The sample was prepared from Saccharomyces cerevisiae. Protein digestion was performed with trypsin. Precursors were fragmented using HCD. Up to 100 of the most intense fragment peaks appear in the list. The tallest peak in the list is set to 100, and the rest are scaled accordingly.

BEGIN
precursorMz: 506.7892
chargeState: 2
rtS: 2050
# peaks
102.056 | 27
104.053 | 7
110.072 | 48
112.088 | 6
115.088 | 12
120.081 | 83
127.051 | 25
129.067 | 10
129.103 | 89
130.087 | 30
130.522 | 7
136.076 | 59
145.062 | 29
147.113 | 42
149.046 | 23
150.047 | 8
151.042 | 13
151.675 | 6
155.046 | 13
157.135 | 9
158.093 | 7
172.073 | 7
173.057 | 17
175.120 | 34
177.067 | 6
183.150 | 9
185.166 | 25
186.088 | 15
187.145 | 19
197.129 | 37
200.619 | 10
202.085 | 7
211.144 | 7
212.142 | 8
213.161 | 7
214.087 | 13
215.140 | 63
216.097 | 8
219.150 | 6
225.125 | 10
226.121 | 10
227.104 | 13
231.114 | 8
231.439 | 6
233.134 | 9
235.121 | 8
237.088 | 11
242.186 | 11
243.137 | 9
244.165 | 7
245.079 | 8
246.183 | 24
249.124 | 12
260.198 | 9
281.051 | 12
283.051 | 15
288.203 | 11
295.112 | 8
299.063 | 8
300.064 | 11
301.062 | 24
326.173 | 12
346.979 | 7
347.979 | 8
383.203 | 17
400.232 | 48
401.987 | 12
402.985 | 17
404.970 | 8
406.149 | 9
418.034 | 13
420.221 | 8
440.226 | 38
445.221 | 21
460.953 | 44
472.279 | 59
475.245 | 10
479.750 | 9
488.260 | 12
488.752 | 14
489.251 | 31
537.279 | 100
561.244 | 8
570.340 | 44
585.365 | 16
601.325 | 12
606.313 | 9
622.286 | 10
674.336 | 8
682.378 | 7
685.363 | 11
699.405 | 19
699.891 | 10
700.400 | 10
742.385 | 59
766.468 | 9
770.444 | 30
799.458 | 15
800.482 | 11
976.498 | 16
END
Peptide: EIANLPEVK
Confidence: probable
Formula: C45H77N11O15 | Calculated mass: 1011.5601 Da | Error: +3.7 ppm | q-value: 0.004 | Protein match: Ribonucleoside-diphosphate reductase small chain 2 (RNR4, P49723) | Location: 150-158 | Organism: Saccharomyces cerevisiae | Observed mass: 1011.564 Da
Annotation:
102.06,a1
129.10,y1-H2O
130.09,y1-NH3
147.11,y1
215.14,a2
225.13,b2-H2O
243.14,b2
246.18,y2
472.28,y4
585.37,y5
682.38,y6-NH3
699.41,y6
770.44,y7
Looks chimeric with: DGNEFM(ox)LKPPHGDGLPQR, 4+, precursor 506.75. Ions: b2 173.06, y1 175.12, y3 400.23, y5 570.34, y6 685.36, y7 742.39, y9 976.50